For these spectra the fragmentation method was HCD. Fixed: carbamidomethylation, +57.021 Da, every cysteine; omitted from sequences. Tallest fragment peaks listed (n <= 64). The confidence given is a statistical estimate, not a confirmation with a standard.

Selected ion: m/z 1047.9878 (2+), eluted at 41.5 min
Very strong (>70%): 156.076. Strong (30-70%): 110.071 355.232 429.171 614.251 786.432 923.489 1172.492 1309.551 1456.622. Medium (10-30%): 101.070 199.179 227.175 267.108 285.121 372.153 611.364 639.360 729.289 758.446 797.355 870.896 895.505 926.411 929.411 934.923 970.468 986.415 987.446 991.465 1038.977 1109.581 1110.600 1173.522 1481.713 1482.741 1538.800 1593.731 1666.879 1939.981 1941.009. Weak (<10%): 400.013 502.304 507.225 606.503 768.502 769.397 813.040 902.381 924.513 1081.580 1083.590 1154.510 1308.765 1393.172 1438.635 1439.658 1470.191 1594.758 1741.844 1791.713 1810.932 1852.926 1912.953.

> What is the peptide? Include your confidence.
LIQFHFHWGSLDGQGSEH, 99%

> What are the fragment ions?
imm. Q 101.070, imm. H 110.071, y1 156.076, a2 199.179, b2 227.175, y2-H2O 267.108, y2 285.121, b3 355.232, y3 372.153, y4 429.171, b4 502.304, a5 611.364, y6 614.251, b5 639.360, y7 729.289, b6-NH3 769.397, b6 786.432, y14^2 797.355, y15^2 870.896, b7 923.489, y16-NH3^2 926.411, y9 929.411, y16^2 934.923, b17^2 970.468, y10 986.415, y17^2 991.465, parent-H2O^2 1038.977, a8 1081.580, b8 1109.581, y11 1172.492, y12 1309.551, y13-H2O 1438.635, y13 1456.622, b12 1481.713

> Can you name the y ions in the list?
y1, y2, y3, y4, y6, y7, y9, y10, y11, y12, y13, y14, y15, y16 and y17.

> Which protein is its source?
Carbonic anhydrase 2 (CA2, P00918), residues 90 to 107.